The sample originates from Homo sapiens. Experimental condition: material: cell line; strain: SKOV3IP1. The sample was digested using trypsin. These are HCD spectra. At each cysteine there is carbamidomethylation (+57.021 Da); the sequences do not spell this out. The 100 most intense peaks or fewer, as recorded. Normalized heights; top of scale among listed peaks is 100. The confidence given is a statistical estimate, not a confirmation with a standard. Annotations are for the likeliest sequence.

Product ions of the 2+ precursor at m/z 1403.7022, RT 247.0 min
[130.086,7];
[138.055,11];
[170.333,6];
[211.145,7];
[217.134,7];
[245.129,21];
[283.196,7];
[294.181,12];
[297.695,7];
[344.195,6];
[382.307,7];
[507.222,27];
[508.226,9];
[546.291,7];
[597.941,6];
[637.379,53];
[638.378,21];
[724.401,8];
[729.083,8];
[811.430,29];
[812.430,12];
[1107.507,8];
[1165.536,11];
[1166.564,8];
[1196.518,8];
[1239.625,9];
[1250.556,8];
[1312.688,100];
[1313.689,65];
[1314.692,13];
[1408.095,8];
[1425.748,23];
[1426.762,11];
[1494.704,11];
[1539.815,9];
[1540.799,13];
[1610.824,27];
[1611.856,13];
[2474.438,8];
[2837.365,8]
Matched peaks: {"294.181": "y2", "637.379": "y5", "724.401": "y6", "811.430": "y7", "1312.688": "y11", "1539.815": "y13", "1196.518": "b10", "1494.704": "b13", "130.086": "y1-NH3", "211.145": "LP internal", "217.134": "PF-CO internal", "245.129": "PF internal", "344.195": "PFV internal", "507.222": "PFFD internal", "508.226": "PFFD internal iso1", "638.378": "y5 iso1", "812.430": "y7 iso1", "1313.689": "y11 iso1", "1314.692": "y11 iso2"}
Sequence: TDLPFFDTCVANLPYQISSPFVFK (prob. 90%)
Modified residues: only the fixed ones
Chemical formula: C133H192N28O37S
Calculated mass: 2805.3724 Da
Precursor error: +6.2 ppm
Precursor neutral mass: 2805.390 Da
Residues whose order the peaks leave open: T1-V10, N12-L13, P14-I17, P20-V22, F23-K24